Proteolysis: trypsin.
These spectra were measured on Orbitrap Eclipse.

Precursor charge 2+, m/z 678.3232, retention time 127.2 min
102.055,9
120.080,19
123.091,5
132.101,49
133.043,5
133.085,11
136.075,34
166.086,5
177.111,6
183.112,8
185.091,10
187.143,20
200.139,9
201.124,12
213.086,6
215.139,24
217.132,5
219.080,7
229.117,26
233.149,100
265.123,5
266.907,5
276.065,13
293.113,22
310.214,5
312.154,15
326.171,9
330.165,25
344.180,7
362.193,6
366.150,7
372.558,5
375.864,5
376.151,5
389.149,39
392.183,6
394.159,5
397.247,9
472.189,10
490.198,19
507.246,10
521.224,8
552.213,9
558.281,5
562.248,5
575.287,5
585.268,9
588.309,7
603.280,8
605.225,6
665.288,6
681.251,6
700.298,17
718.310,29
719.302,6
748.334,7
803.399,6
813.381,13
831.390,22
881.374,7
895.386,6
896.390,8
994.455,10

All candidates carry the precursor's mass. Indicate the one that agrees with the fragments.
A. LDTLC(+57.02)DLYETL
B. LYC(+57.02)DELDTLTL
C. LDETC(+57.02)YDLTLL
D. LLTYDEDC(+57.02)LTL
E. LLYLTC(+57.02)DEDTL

It is A, LDTLC(+57.02)DLYETL. The b and y ions that match come to 9 for A, 4 for B, 2 for C, 2 for D and 2 for E.

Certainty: 0.99
Peak assignments:
immonium E: 102.06
y_1: 132.10
immonium C(cam): 133.04
immonium Y: 136.08
a_2: 201.12
y_2-18: 215.14
b_2: 229.12
y_2: 233.15
internal-C(+57.02)D: 276.07
internal-YE: 293.11
b_3-18: 312.15
b_3: 330.17
y_3-18: 344.18
y_3: 362.19
internal-YET-18: 376.15
internal-LC(+57.02)D: 389.15
internal-DLY: 392.18
internal-YET: 394.16
internal-DTLC(+57.02): 490.20
y_4-18: 507.25
internal-DLYE: 521.22
internal-C(+57.02)DLY: 552.21
a_5: 575.29
b_5-18: 585.27
b_5: 603.28
b_6-18: 700.30
b_6: 718.31
a_7: 803.40
b_7-18: 813.38
b_7: 831.39
y_7-18: 895.39
b_8: 994.46